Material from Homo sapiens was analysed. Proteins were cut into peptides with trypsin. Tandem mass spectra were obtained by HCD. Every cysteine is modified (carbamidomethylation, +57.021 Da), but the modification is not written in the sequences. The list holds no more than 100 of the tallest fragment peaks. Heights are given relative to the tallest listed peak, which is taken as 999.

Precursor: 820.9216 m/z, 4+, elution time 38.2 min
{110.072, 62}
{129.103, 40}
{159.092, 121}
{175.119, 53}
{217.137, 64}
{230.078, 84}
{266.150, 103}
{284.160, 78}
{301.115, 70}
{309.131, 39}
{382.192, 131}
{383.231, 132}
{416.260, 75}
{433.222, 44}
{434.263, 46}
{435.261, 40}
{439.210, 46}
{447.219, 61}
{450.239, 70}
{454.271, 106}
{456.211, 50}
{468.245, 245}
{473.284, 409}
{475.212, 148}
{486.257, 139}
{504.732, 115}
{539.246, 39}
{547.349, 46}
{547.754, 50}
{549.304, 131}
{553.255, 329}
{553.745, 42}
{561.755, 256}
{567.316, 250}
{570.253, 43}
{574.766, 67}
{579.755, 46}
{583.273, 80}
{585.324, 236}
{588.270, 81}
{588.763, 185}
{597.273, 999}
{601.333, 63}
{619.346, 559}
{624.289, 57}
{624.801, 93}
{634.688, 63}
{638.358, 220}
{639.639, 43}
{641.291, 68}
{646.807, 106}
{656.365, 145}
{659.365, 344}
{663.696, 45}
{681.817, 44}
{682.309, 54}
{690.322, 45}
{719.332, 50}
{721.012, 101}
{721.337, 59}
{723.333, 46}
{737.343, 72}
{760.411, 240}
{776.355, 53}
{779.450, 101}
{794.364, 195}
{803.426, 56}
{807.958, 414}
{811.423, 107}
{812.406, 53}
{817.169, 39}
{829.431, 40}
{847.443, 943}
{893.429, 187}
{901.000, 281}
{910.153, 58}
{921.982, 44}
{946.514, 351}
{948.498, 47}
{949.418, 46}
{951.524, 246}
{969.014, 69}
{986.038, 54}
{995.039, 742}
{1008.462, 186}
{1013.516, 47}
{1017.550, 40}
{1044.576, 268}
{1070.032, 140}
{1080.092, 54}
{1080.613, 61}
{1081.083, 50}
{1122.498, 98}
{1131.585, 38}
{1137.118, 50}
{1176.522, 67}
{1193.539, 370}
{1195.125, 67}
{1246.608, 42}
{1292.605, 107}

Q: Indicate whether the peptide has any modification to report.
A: No.

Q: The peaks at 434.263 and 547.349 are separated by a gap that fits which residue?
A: It works out to 113.086, which fits leucine or isoleucine (L/I) (residue mass 113.084).

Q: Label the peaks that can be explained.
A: 434.263 y4, 547.349 y5, 779.450 y14(2+), 807.958 y15(2+), 901.000 y16(2+), 951.524 y17(2+), 634.688 y17(3+), 995.039 y18(2+), 663.696 y18(3+), 1044.576 y19(2+), 1080.092 y20(2+), 1137.118 y21(2+), 910.153 y26(3+), 382.192 b3, 439.210 b4, 553.255 b5, 737.343 b7, 794.364 b8, 893.429 b9, 447.219 b9(2+), 1008.462 b10, 504.732 b10(2+), 1122.498 b11, 561.755 b11(2+), 1193.539 b12, 597.273 b12(2+), 1292.605 b13, 646.807 b13(2+), 690.322 b14(2+), 129.103 y1-18, 986.038 y18-18(2+), 719.332 b7-18, 776.355 b8-18, 1176.522 b12-17, 588.270 b12-18(2+), 588.763 b12-17(2+), 681.817 b14-17(2+), 217.137 a2, 230.078 int DN, 301.115 int DNA, 309.131 int HGN, 456.211 int PSGVD, 570.253 int PSGVDN, 110.072 imm(H), 159.092 imm(W)

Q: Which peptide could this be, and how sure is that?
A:
* MIHGNPSGVDNAVSTWGGALRYHQGKISSLK: almost certain, 99%

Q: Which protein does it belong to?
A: Mevalonate kinase (MVK, Q03426), residues 195 to 225.

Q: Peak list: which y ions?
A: y4, y5, y14, y15, y16, y17, y18, y19, y20, y21 and y26.

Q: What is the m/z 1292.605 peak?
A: The m/z 1292.605 peak is b13, meaning the first 13 residues (MIHGNPSGVDNAV), charge 1+.